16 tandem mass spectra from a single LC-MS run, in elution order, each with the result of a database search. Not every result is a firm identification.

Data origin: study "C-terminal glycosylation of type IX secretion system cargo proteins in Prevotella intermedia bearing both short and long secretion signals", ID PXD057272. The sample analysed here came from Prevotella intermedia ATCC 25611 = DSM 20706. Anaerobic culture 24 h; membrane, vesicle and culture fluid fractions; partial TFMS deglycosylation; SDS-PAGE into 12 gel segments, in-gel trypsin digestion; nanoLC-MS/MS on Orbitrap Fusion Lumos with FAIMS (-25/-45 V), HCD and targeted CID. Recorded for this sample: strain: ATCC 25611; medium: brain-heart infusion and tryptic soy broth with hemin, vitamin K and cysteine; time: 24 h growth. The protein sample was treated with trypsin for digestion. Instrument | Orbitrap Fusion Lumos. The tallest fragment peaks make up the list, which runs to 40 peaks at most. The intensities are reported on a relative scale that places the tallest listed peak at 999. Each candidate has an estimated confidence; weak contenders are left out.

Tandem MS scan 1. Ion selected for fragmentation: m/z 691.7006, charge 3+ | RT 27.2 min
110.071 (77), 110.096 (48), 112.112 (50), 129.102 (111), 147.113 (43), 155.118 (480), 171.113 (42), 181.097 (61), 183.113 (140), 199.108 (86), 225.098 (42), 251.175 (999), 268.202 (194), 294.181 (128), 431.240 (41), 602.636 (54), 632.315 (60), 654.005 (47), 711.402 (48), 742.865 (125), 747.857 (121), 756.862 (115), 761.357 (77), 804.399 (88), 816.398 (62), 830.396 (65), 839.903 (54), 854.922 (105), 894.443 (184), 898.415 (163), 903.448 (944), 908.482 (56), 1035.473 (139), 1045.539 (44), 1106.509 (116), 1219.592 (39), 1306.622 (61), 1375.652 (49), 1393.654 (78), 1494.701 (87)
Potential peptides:
  (+26.02)-IKPTITSSLAHHESNHFK (prob. 0.70)
Peaks accounted for:
110.071 77 imm(H)
110.096 48 ?
112.112 50 a1
129.102 111 y1-H2O
147.113 43 y1
155.118 480 ?
171.113 42 internal-PT-CO
181.097 61 internal-PT-H2O
183.113 140 ?
199.108 86 internal-PT
225.098 42 ?
251.175 999 b2-NH3
268.202 194 b2
294.181 128 y2
431.240 41 y3
602.636 54 y16(3+)
632.315 60 y5
654.005 47 ?
711.402 48 ?
742.865 125 ?
747.857 121 y13(2+)
756.862 115 ?
761.357 77 y6
804.399 88 y14(2+)
816.398 62 ?
830.396 65 ?
839.903 54 ?
854.922 105 y15(2+)
894.443 184 y16-H2O(2+)
898.415 163 y7
903.448 944 y16(2+)
908.482 56 ?
1035.473 139 y8
1045.539 44 ?
1106.509 116 y9
1219.592 39 y10
1306.622 61 y11
1375.652 49 y12-H2O
1393.654 78 y12
1494.701 87 y13

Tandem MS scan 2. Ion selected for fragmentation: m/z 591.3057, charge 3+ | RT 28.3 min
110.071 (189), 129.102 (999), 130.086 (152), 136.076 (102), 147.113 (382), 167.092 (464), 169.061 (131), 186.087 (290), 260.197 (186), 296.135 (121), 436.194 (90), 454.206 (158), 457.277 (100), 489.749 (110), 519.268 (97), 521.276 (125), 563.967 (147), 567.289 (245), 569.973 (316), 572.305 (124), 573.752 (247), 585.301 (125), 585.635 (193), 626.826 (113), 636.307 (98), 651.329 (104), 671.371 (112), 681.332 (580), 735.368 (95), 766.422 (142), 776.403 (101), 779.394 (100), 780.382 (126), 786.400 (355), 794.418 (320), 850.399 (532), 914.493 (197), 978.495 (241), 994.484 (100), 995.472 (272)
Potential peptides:
  H(+57.02)TGTLNIKDVDM(+15.99)NIK (prob. 0.60)
  (+57.02)-HTGTLNIKDVDM(+15.99)NIK (prob. 0.15)
The doubt is over which residue is modified.
Peaks accounted for for the first candidate:
110.071 189 imm(H)
129.102 999 y1-H2O
130.086 152 y1-NH3
136.076 102 ?
147.113 382 y1
167.092 464 a1
169.061 131 ?
186.087 290 ?
260.197 186 y2
296.135 121 b2
436.194 90 b4-H2O
454.206 158 b4
457.277 100 y4-CH4SO
489.749 110 y8(2+)
519.268 97 b9(2+)
521.276 125 y4
563.967 147 ?
567.289 245 b5
569.973 316 precursor-CH4SO(3+)
572.305 124 y5-CH4SO
573.752 247 ?
585.301 125 precursor-H2O(3+)
585.635 193 precursor-NH3(3+)
626.826 113 ?
636.307 98 y5
651.329 104 ?
671.371 112 y6-CH4SO
681.332 580 b6
735.368 95 y6
766.422 142 a7
776.403 101 b7-H2O
779.394 100 ?
780.382 126 ?
786.400 355 y7-CH4SO
794.418 320 b7
850.399 532 y7
914.493 197 y8-CH4SO
978.495 241 y8
994.484 100 ?
995.472 272 ?

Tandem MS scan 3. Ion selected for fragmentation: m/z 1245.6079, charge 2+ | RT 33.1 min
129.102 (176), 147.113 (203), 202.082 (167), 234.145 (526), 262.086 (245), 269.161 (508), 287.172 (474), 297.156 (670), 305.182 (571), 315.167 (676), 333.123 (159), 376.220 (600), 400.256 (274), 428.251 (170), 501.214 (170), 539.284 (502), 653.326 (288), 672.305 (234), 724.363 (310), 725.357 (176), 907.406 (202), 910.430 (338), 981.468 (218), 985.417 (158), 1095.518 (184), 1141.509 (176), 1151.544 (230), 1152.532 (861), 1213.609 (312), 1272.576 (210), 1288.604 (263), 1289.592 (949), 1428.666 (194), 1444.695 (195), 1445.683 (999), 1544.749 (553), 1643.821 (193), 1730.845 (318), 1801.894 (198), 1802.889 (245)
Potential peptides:
  GGSIINM(+15.99)ASVVGVHGNAGQ(+0.98)ANYAASK (prob. 0.95)
Peaks accounted for:
129.102 176 y1-H2O
147.113 203 y1
202.082 167 b3
234.145 526 y2
262.086 245 internal-NM(+15.99)
269.161 508 ?
287.172 474 y3-H2O
297.156 670 b4-H2O
305.182 571 y3
315.167 676 b4
333.123 159 internal-NM(+15.99)A
376.220 600 y4
400.256 274 a5
428.251 170 b5
501.214 170 ?
539.284 502 y5
653.326 288 y6
672.305 234 b7-NH3
724.363 310 y7
725.357 176 ?
907.406 202 ?
910.430 338 y9
981.468 218 y10
985.417 158 ?
1095.518 184 y11
1141.509 176 ?
1151.544 230 ?
1152.532 861 y12
1213.609 312 precursor-CH4SO(2+)
1272.576 210 y13-NH3
1288.604 263 ?
1289.592 949 y13
1428.666 194 y15-NH3
1444.695 195 ?
1445.683 999 y15
1544.749 553 y16
1643.821 193 y17
1730.845 318 y18
1801.894 198 y19
1802.889 245 y19 isotope

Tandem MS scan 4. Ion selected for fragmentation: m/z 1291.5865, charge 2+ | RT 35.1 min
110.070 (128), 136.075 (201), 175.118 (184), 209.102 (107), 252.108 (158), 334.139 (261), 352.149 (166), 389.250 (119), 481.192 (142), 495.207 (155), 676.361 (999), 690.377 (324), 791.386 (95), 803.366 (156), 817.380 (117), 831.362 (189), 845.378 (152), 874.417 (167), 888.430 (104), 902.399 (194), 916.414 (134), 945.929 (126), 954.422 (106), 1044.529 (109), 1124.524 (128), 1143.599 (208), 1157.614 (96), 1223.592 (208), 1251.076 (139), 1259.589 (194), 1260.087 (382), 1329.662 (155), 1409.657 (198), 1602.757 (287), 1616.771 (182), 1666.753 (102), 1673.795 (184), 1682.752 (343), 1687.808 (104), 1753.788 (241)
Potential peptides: no peptide assigned

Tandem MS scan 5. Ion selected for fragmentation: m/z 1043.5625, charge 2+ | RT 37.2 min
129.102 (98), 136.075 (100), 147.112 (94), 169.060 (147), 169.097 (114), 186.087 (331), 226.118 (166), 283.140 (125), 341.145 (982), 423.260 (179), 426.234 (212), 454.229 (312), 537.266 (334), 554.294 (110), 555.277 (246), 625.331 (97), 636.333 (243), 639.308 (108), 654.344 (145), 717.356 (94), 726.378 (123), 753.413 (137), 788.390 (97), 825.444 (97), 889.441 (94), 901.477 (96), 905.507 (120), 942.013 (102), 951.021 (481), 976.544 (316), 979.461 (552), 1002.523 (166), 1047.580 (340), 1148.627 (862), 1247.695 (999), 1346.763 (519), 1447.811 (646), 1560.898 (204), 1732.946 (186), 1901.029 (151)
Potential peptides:
  GQPAGDLTVVTAAD(-18.01)GKTVYLK (prob. 0.60)
  GQPAGDLTVVTAADGKT(-18.01)VYLK (prob. 0.25)
The doubt is over which residue is modified.
Peaks accounted for for the first candidate:
129.102 98 y1-H2O
136.075 100 imm(Y)
147.112 94 y1
169.060 147 b2-NH3
169.097 114 internal-PA
186.087 331 b2
226.118 166 internal-QP
283.140 125 b3
341.145 982 internal-PAGD
423.260 179 y3
426.234 212 ?
454.229 312 internal-PAGDL
537.266 334 ?
554.294 110 ?
555.277 246 internal-PAGDLT
625.331 97 ?
636.333 243 ?
639.308 108 b7
654.344 145 ?
717.356 94 ?
726.378 123 ?
753.413 137 ?
788.390 97 ?
825.444 97 ?
889.441 94 ?
901.477 96 ?
905.507 120 y8
942.013 102 y19-H2O(2+)
951.021 481 y19(2+)
976.544 316 y9
979.461 552 ?
1002.523 166 ?
1047.580 340 y10
1148.627 862 y11
1247.695 999 y12
1346.763 519 y13
1447.811 646 y14
1560.898 204 y15
1732.946 186 y17
1901.029 151 y19

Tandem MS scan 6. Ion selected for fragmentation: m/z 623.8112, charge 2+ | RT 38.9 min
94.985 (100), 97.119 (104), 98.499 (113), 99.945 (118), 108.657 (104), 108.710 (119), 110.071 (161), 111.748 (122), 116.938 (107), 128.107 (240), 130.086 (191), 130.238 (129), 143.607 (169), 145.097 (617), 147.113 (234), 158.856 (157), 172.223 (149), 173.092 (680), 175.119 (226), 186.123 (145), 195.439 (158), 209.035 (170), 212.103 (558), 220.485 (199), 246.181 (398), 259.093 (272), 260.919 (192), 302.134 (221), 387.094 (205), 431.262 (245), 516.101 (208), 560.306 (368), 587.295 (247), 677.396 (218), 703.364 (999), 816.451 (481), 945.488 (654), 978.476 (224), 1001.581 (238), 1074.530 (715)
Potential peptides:
  TAEEIE(+14.02)ELE(+14.02)R (prob. 0.85)
Peaks accounted for:
94.985 100 ?
97.119 104 ?
98.499 113 ?
99.945 118 ?
108.657 104 ?
108.710 119 ?
110.071 161 ?
111.748 122 ?
116.938 107 ?
128.107 240 ?
130.086 191 ?
130.238 129 ?
143.607 169 ?
145.097 617 a2
147.113 234 ?
158.856 157 ?
172.223 149 ?
173.092 680 b2
175.119 226 y1
186.123 145 ?
195.439 158 ?
209.035 170 ?
212.103 558 ?
220.485 199 ?
246.181 398 ?
259.093 272 internal-EE
260.919 192 ?
302.134 221 b3
387.094 205 ?
431.262 245 y3
516.101 208 ?
560.306 368 y4
587.295 247 ?
677.396 218 ?
703.364 999 y5
816.451 481 y6
945.488 654 y7
978.476 224 ?
1001.581 238 ?
1074.530 715 y8

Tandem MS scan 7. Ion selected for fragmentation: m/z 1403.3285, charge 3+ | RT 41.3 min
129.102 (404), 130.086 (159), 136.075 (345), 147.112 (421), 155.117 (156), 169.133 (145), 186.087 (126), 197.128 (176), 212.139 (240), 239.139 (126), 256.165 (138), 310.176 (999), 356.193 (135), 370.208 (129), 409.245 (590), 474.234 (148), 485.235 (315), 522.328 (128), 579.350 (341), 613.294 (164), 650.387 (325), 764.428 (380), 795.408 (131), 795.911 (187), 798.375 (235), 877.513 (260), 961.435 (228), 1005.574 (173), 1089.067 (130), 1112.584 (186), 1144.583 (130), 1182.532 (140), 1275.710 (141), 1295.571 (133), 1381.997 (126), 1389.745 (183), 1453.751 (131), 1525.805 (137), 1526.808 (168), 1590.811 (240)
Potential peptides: unknown

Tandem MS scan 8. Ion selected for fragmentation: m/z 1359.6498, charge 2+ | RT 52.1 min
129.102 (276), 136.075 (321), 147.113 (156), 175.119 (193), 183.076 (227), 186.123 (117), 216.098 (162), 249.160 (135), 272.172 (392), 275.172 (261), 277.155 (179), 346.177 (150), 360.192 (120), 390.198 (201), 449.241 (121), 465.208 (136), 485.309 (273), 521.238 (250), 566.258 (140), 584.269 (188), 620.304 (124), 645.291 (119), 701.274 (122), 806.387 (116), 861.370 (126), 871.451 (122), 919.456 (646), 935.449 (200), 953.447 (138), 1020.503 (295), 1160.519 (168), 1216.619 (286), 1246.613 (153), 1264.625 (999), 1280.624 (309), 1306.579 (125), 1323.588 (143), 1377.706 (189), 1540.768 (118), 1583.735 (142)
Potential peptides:
  (+42.01)-ASDGKTNYEGLYIPFTPTSIMDGAK (prob. 0.25)
  ASDGK(+42.01)TNYEGLYIPFTPTSIMDGAK (prob. 0.15)
The doubt is over which residue is modified.
Peaks accounted for for the first candidate:
129.102 276 y1-H2O
136.075 321 imm(Y)
147.113 156 y1
175.119 193 ?
183.076 227 b2-H2O
186.123 117 internal-GK
216.098 162 internal-TN
249.160 135 internal-LY-CO
272.172 392 ?
275.172 261 y3
277.155 179 internal-LY
346.177 150 internal-PFT
360.192 120 ?
390.198 201 y4
449.241 121 ?
465.208 136 ?
485.309 273 ?
521.238 250 y5
566.258 140 ?
584.269 188 b6-H2O
620.304 124 ?
645.291 119 internal-PTSIMD
701.274 122 ?
806.387 116 ?
861.370 126 b8-H2O
871.451 122 ?
919.456 646 y9
935.449 200 ?
953.447 138 ?
1020.503 295 y10
1160.519 168 b11-H2O
1216.619 286 ?
1246.613 153 y12-H2O
1264.625 999 y12
1280.624 309 ?
1306.579 125 ?
1323.588 143 b12-H2O
1377.706 189 y13
1540.768 118 y14
1583.735 142 ?

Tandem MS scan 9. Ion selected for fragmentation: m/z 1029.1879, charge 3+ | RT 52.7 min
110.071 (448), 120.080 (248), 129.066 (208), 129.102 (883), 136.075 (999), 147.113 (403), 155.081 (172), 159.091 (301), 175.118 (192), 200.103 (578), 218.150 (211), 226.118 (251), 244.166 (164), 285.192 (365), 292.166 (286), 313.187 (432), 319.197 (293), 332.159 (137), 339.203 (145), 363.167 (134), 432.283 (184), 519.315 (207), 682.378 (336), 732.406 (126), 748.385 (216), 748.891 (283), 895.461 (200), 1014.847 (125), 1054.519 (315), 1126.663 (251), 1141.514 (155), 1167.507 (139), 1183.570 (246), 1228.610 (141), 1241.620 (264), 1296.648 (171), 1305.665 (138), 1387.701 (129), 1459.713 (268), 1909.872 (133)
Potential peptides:
  GAAIYKPAALH(+57.02)EFSLYLEGEWYSLTAK (prob. 0.30)
Peaks accounted for:
110.071 448 imm(H)
120.080 248 imm(F)
129.066 208 b2
129.102 883 y1-H2O
136.075 999 imm(Y)
147.113 403 y1
155.081 172 ?
159.091 301 imm(W)
175.118 192 ?
200.103 578 b3
218.150 211 y2
226.118 251 ?
244.166 164 ?
285.192 365 a4
292.166 286 internal-YK
313.187 432 b4
319.197 293 y3
332.159 137 ?
339.203 145 ?
363.167 134 ?
432.283 184 y4
519.315 207 y5
682.378 336 y6
732.406 126 ?
748.385 216 b14-H2O(2+)
748.891 283 b14-H2O(2+) isotope
895.461 200 b16(2+)
1014.847 125 ?
1054.519 315 y9
1126.663 251 ?
1141.514 155 ?
1167.507 139 ?
1183.570 246 y10
1228.610 141 ?
1241.620 264 y21(2+)
1296.648 171 y11
1305.665 138 y22(2+)
1387.701 129 ?
1459.713 268 y12
1909.872 133 ?

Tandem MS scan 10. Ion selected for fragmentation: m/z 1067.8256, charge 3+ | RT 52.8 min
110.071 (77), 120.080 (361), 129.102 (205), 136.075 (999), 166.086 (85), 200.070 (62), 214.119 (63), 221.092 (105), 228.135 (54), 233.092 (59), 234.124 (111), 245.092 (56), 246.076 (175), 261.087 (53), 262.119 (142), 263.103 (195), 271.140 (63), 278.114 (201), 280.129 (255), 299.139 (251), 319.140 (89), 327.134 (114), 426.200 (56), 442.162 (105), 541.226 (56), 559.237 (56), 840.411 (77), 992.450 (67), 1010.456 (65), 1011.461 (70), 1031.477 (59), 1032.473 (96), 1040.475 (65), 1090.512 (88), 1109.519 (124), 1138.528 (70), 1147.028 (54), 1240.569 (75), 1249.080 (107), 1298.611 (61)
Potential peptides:
  EDKADKDAHVWGVN(+0.98)LDGNNVNFGVYYNF (prob. 0.50)
  EDKADKDAHVWGVNLDGNN(+0.98)VNFGVYYNF (prob. 0.15)
  EDKADKDAHVWGVNLDGN(+0.98)NVNFGVYYNF (prob. 0.15)
The doubt is over which residue is modified.
Peaks accounted for for the first candidate:
110.071 77 imm(H)
120.080 361 imm(F)
129.102 205 ?
136.075 999 imm(Y)
166.086 85 y1
200.070 62 ?
214.119 63 internal-NV
221.092 105 ?
228.135 54 ?
233.092 59 ?
234.124 111 ?
245.092 56 ?
246.076 175 ?
261.087 53 ?
262.119 142 y2-H2O
263.103 195 y2-NH3
271.140 63 ?
278.114 201 internal-YN
280.129 255 y2
299.139 251 internal-YY-CO
319.140 89 internal-NFG
327.134 114 internal-YY
426.200 56 b4-H2O
442.162 105 ?
541.226 56 b5-H2O
559.237 56 b5
840.411 77 b15(2+)
992.450 67 b9-H2O
1010.456 65 b9
1011.461 70 b9 isotope
1031.477 59 b19-H2O(2+)
1032.473 96 ?
1040.475 65 b19(2+)
1090.512 88 ?
1109.519 124 b10
1138.528 70 b21-NH3(2+)
1147.028 54 b21(2+)
1240.569 75 b23-NH3(2+)
1249.080 107 b23(2+)
1298.611 61 b24(2+)

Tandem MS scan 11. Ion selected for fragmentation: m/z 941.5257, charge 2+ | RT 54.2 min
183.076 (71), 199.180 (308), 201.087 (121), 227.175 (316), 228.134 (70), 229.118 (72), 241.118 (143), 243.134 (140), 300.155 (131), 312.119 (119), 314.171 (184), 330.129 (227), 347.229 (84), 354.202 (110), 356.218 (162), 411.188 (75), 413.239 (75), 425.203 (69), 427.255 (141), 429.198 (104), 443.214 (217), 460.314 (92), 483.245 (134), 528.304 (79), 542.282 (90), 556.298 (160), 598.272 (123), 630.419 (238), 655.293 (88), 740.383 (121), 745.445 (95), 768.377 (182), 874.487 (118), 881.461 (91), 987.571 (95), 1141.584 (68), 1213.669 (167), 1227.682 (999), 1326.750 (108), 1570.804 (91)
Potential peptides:
  LLEAEVPE(+14.02)IEDGLISIK (prob. 0.85)
Peaks accounted for:
183.076 71 internal-EA-H2O
199.180 308 a2
201.087 121 internal-EA
227.175 316 b2
228.134 70 ?
229.118 72 internal-EV
241.118 143 internal-PE(+14.02)
243.134 140 internal-LE
300.155 131 internal-AEV
312.119 119 internal-EAE-H2O
314.171 184 internal-LEA
330.129 227 internal-EAE
347.229 84 y3
354.202 110 internal-PE(+14.02)I
356.218 162 b3
411.188 75 ?
413.239 75 ?
425.203 69 ?
427.255 141 b4
429.198 104 internal-EAEV
443.214 217 internal-LEAE
460.314 92 y4
483.245 134 internal-PE(+14.02)IE
528.304 79 a5
542.282 90 ?
556.298 160 b5
598.272 123 internal-PE(+14.02)IED
630.419 238 y6
655.293 88 internal-PE(+14.02)IEDG
740.383 121 ?
745.445 95 y7
768.377 182 ?
874.487 118 y8
881.461 91 ?
987.571 95 y9
1141.584 68 ?
1213.669 167 ?
1227.682 999 y11
1326.750 108 y12
1570.804 91 ?

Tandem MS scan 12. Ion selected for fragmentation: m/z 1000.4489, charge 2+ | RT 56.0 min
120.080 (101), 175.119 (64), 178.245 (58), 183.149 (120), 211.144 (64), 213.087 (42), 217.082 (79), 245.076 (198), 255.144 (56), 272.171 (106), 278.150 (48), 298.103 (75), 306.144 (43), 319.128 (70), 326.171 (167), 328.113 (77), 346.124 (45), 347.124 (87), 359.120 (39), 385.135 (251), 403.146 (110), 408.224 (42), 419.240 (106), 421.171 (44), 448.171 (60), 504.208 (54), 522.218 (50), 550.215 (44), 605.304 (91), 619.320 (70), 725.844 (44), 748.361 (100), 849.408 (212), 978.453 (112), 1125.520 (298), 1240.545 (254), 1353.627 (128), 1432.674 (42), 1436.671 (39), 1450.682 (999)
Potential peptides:
  DETGFPLDFETE(+14.02)GEFPR (prob. 0.45)
  DETGFPLDFETEGE(+14.02)FPR (prob. 0.40)
The doubt is over which residue is modified.
Peaks accounted for for the first candidate:
120.080 101 imm(F)
175.119 64 y1
178.245 58 ?
183.149 120 internal-PL-CO
211.144 64 internal-PL
213.087 42 ?
217.082 79 a2
245.076 198 b2
255.144 56 y2-NH3
272.171 106 y2
278.150 48 ?
298.103 75 ?
306.144 43 internal-TGF
319.128 70 ?
326.171 167 internal-PLD
328.113 77 b3-H2O
346.124 45 b3
347.124 87 ?
359.120 39 ?
385.135 251 b4-H2O
403.146 110 b4
408.224 42 ?
419.240 106 y3
421.171 44 ?
448.171 60 ?
504.208 54 ?
522.218 50 a5
550.215 44 b5
605.304 91 y5
619.320 70 ?
725.844 44 y12(2+)
748.361 100 y6
849.408 212 y7
978.453 112 y8
1125.520 298 y9
1240.545 254 y10
1353.627 128 y11
1432.674 42 y12-H2O
1436.671 39 ?
1450.682 999 y12

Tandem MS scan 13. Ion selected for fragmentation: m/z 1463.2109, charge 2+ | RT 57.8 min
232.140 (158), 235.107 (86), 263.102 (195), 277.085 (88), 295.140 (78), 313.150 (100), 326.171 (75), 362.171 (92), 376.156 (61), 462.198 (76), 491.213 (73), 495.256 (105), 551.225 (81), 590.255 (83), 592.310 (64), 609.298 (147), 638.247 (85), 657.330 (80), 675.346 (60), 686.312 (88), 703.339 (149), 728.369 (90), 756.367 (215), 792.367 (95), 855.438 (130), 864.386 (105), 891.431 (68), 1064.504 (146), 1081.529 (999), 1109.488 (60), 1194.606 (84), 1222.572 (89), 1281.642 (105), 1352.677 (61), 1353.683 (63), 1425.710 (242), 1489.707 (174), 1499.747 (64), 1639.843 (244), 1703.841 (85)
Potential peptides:
  IPSYNQLFSGDPVW(+15.99)ATLEVAGLGM(+15.99)DGR (prob. 0.30)
Peaks accounted for:
232.140 158 y2
235.107 86 ?
263.102 195 ?
277.085 88 ?
295.140 78 ?
313.150 100 ?
326.171 75 ?
362.171 92 ?
376.156 61 ?
462.198 76 ?
491.213 73 ?
495.256 105 ?
551.225 81 y5
590.255 83 ?
592.310 64 ?
609.298 147 ?
638.247 85 ?
657.330 80 y7-CH4SO
675.346 60 a6
686.312 88 b6-NH3
703.339 149 b6
728.369 90 y8-CH4SO
756.367 215 ?
792.367 95 y8
855.438 130 ?
864.386 105 ?
891.431 68 y9
1064.504 146 ?
1081.529 999 ?
1109.488 60 ?
1194.606 84 ?
1222.572 89 b11
1281.642 105 ?
1352.677 61 ?
1353.683 63 ?
1425.710 242 ?
1489.707 174 y14-H2O
1499.747 64 ?
1639.843 244 y16-CH4SO
1703.841 85 y16

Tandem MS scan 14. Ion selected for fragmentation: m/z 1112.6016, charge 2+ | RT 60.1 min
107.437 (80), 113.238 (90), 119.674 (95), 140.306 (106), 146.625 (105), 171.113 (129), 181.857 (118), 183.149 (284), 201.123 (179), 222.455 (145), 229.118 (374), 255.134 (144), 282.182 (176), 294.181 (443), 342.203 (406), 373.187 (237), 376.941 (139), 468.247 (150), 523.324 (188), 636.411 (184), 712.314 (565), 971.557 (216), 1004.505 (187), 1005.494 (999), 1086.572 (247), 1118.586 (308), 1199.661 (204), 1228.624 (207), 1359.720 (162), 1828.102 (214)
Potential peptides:
  DILGANPIAIQIPIGAEEN(+0.98)FK (prob. 0.90)
Peaks accounted for:
107.437 80 ?
113.238 90 ?
119.674 95 ?
140.306 106 ?
146.625 105 ?
171.113 129 internal-LG
181.857 118 ?
183.149 284 ?
201.123 179 a2
222.455 145 ?
229.118 374 b2
255.134 144 ?
282.182 176 internal-PIA
294.181 443 y2
342.203 406 b3
373.187 237 ?
376.941 139 ?
468.247 150 internal-PIGAE
523.324 188 internal-PIAIQ
636.411 184 internal-PIAIQI
712.314 565 ?
971.557 216 ?
1004.505 187 ?
1005.494 999 y9
1086.572 247 ?
1118.586 308 y10
1199.661 204 ?
1228.624 207 y11-H2O
1359.720 162 y12
1828.102 214 ?

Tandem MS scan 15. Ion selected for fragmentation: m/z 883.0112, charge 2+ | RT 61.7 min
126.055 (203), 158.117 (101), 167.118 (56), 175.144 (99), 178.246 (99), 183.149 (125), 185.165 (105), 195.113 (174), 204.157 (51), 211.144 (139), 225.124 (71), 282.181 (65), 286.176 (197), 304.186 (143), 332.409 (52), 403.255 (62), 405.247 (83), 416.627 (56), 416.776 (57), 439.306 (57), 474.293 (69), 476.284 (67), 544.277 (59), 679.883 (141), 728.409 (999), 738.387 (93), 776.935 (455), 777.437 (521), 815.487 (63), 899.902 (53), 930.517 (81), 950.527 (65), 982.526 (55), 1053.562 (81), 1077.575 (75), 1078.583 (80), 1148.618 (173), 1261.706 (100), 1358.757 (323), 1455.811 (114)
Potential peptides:
  LVPPPLAFDVLEAVE(+14.02)K(+14.02) (prob. 0.90)
Peaks accounted for:
126.055 203 ?
158.117 101 ?
167.118 56 internal-PP-CO
175.144 99 ?
178.246 99 ?
183.149 125 internal-PL-CO
185.165 105 a2
195.113 174 internal-PP
204.157 51 ?
211.144 139 internal-PL
225.124 71 ?
282.181 65 internal-PLA
286.176 197 y2-H2O
304.186 143 y2
332.409 52 ?
403.255 62 y3
405.247 83 internal-PPPL
416.627 56 ?
416.776 57 ?
439.306 57 ?
474.293 69 y4
476.284 67 internal-PPPLA
544.277 59 internal-PLAFD
679.883 141 y12(2+)
728.409 999 y13(2+)
738.387 93 ?
776.935 455 y14(2+)
777.437 521 y14(2+) isotope
815.487 63 y7
899.902 53 ?
930.517 81 y8
950.527 65 b9
982.526 55 ?
1053.562 81 ?
1077.575 75 y9
1078.583 80 y9 isotope
1148.618 173 y10
1261.706 100 y11
1358.757 323 y12
1455.811 114 y13

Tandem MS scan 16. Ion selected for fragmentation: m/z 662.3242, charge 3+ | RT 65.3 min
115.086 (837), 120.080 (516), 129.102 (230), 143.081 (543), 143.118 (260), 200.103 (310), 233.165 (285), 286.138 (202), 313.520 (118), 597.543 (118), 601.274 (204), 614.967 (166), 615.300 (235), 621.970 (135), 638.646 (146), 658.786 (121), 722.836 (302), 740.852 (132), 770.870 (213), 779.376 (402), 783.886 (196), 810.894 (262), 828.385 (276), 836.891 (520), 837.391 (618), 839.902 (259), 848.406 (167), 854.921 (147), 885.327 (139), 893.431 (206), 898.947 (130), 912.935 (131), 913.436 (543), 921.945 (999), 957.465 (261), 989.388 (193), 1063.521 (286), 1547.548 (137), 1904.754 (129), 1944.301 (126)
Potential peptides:
  AAGLDIKDVLSDIVENQF with a potassium ion in place of a proton (+37.956 Da) (unlocalised) (prob. 0.35)
Peaks accounted for:
115.086 837 a2
120.080 516 imm(F)
129.102 230 ?
143.081 543 b2
143.118 260 ?
200.103 310 b3
233.165 285 ?
286.138 202 internal-GLD
313.520 118 ?
597.543 118 ?
601.274 204 ?
614.967 166 y16(3+)
615.300 235 y16(3+) isotope
621.970 135 ?
638.646 146 y17(3+)
658.786 121 ?
722.836 302 y12(2+)
740.852 132 ?
770.870 213 y13-NH3(2+)
779.376 402 y13(2+)
783.886 196 ?
810.894 262 ?
828.385 276 y14-NH3(2+)
836.891 520 y14(2+)
837.391 618 y14(2+) isotope
839.902 259 ?
848.406 167 ?
854.921 147 ?
885.327 139 y7-NH3
893.431 206 y15(2+)
898.947 130 ?
912.935 131 y16-H2O(2+)
913.436 543 y16-NH3(2+)
921.945 999 y16(2+)
957.465 261 y17(2+)
989.388 193 y8
1063.521 286 ?
1547.548 137 ?
1904.754 129 ?
1944.301 126 ?